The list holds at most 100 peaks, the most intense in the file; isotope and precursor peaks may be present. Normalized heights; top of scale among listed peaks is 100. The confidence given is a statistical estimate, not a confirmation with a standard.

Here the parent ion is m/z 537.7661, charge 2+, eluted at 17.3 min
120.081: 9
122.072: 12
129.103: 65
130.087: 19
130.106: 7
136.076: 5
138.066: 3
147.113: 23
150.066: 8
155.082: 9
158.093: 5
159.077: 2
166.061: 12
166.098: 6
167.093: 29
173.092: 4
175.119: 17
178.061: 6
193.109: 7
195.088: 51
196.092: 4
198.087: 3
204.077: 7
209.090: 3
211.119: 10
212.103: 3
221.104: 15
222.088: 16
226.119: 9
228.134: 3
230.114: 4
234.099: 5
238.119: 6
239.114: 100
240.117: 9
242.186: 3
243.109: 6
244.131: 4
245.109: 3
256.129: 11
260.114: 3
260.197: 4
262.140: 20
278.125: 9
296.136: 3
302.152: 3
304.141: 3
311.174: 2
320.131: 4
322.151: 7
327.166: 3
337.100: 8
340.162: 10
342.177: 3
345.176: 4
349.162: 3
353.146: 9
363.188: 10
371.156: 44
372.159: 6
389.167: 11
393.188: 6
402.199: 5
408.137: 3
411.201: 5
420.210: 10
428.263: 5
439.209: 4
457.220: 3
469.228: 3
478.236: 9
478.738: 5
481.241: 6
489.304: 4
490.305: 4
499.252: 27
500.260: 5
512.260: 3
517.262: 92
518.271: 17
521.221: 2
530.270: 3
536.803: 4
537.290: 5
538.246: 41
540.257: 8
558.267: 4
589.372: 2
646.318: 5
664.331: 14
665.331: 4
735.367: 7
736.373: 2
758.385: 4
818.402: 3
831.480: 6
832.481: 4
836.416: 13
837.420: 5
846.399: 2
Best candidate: THTAFPGTDK (confidence 99%)
Modified residues: none
Formula: C47H71N13O16
Mass error: +3.2 ppm
Explained intensity: 61%
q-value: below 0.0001
Protein: Zinc finger protein 503 (ZNF503, Q96F45)
Protein's organism: Homo sapiens
Residues whose order the peaks leave open: T1-H2
Peaks accounted for:
mz,ion
120.081,F immonium
129.103,y1-H2O
130.087,y1-NH3
130.106,y1-H2O isotope
147.113,y1
155.082,int(PG)
159.077,int(GT)
173.092,int(TA)
211.119,a2
221.104,b2-H2O
238.119,int(PGT-H2O)
239.114,b2
240.117,b2 isotope
244.131,y2-H2O
256.129,int(PGT)
262.140,y2
302.152,int(FPG)
322.151,b3-H2O
340.162,b3
345.176,y3-H2O
363.188,y3
371.156,int(PGTD)
372.159,int(PGTD) isotope
393.188,b4-H2O
402.199,y4-H2O
411.201,b4
420.210,y4
457.220,int(HTAF)
478.236,y9-H2O++
478.738,y9-H2O++ isotope
499.252,y5-H2O
500.260,y5-H2O isotope
517.262,y5
530.270,a5
540.257,b5-H2O
558.267,b5
646.318,y6-H2O
664.331,y6
665.331,y6 isotope
735.367,y7
736.373,y7 isotope
818.402,y8-H2O
836.416,y8
837.420,y8 isotope

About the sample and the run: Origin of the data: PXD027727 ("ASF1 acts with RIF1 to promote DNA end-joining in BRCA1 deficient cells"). The material is from Homo sapiens. Experimental condition: strain: HEK293T; material: cells; genotype: overexpression of SFB-tagged ASF1A; treatment: bait: SFB-ASF1A; extract: tandem affinity purification. Protease for the digest: trypsin. MS2 spectra: HCD, acquired on Q Exactive HF.